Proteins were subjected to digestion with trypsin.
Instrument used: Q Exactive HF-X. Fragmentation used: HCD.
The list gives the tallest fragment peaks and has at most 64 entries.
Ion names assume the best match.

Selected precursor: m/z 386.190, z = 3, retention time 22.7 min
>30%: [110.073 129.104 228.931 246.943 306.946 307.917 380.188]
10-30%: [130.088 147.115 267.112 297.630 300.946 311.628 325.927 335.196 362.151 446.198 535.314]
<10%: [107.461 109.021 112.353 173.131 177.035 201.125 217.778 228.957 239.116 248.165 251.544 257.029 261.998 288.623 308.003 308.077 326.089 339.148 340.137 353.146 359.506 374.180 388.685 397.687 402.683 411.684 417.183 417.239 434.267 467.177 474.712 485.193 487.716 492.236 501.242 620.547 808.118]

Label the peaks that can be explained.
ion	m/z
y1 +K	147.115
y2 +T	248.165
y3 +S	335.196
y4 +V	434.267
y5 +T	535.314
b2 +HE	267.112
b4 +MS	485.193
b5^2 +H	311.628
b6^2 +T	362.151
b7^2 +V	411.684
y1-H2O	129.104
y1-NH3	130.088
y4-NH3	417.239
y9-H2O^2	501.242
b4-H2O	467.177
b6-H2O^2	353.146
b7-H2O^2	402.683
b8-H2O^2	446.198
a2	239.116
parent-H2O^3	380.188
imm. H	110.073

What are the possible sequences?
HEMSHTVSTK
Reliability: very strong, 99%

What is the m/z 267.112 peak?
Peak m/z 267.112 -> b2: the first 2 residues (HE), charge 1+.